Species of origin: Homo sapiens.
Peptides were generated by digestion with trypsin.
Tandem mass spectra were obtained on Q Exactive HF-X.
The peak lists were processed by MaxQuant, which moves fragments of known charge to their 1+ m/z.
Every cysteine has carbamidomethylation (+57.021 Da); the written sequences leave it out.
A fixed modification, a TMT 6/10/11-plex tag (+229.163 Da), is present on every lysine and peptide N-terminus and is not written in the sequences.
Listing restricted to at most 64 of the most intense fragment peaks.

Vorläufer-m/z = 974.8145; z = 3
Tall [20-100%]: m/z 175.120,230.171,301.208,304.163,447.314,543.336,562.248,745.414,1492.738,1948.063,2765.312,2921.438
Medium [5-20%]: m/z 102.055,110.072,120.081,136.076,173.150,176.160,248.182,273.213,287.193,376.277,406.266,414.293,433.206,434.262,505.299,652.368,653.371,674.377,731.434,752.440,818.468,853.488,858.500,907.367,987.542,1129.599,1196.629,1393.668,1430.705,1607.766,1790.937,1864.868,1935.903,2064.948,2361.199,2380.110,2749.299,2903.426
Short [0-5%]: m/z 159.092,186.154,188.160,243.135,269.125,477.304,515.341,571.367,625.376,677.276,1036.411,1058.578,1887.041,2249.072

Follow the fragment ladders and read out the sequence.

Since the precursor at m/z 974.8145 has charge 3+, its neutral mass is 2921.422 Da.

We read the y series from the C-terminus, starting from water plus a proton (19.018):
y1 175.120: +156.102 = R
y2 304.163: +129.043 = E
y3 433.206: +129.043 = E
y4 562.248: +129.042 = E
y5 677.276: +115.028 = D
y7 907.367: +230.091 = a gap that fits E + T, or M + V (order open)
y8 1036.411: +129.044 = E
y9 1393.668: +357.257 = K(+229.16)
y10 1492.738: +99.070 = V
y11 1607.766: +115.028 = D
y 1864.868: +257.102 = a gap that fits A + W, or C(+57.02) + P, or E + Q (order open)
y 1935.903: +71.035 = A
y 2064.948: +129.045 = E
y 2249.072: +184.124 = a gap that fits A + L/I (order open)
y 2380.110: +131.038 = M
MH+ minus the last y ion: 542.32 = a stretch of undetermined residues

b ions, from the N-terminus, starting at a proton (1.007):
b1 301.208: +300.201 = A with the terminal +229.16
b2 414.293: +113.085 = L/I
b3 543.336: +129.043 = E
b4 674.377: +131.041 = M
b5 745.414: +71.037 = A
b6 858.500: +113.086 = L/I
b7 987.542: +129.042 = E
b8 1058.578: +71.036 = A
b 1430.705: +372.127 = a stretch of undetermined residues
b 1887.041: +456.336 = a gap that fits K(+229.16) + V (order open)
b 2361.199: +474.158 = a stretch of undetermined residues

These singly charged ions give only part of the sequence: ALEMALEA{257.102}DVKE{230.091}DEEER. Each L may be isoleucine.

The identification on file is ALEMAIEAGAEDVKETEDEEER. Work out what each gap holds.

257.102 Da is GAE, whose residues add up to 257.101.
230.091 Da is TE, whose residues add up to 230.090.
Calculated mass 2921.422 Da; observed 2921.422 Da.

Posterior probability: 99%
Fragment ions:
y1+	175.120
y2+	304.163
y3+	433.206
y4+	562.248
y5+	677.276
y7+	907.367
y8+	1036.411
y9+	1393.668
y10+	1492.738
y11+	1607.766
y14+	1864.868
y15+	1935.903
y16+	2064.948
y18+	2249.072
y19+	2380.110
b1+	301.208
b2+	414.293
b3+	543.336
b4+	674.377
b5+	745.414
b6+	858.500
b7+	987.542
b8+	1058.578
b12+	1430.705
b14+	1887.041
b18+	2361.199
a1+	273.213
a3+	515.341
E immonium	102.055
cleaved tag	230.171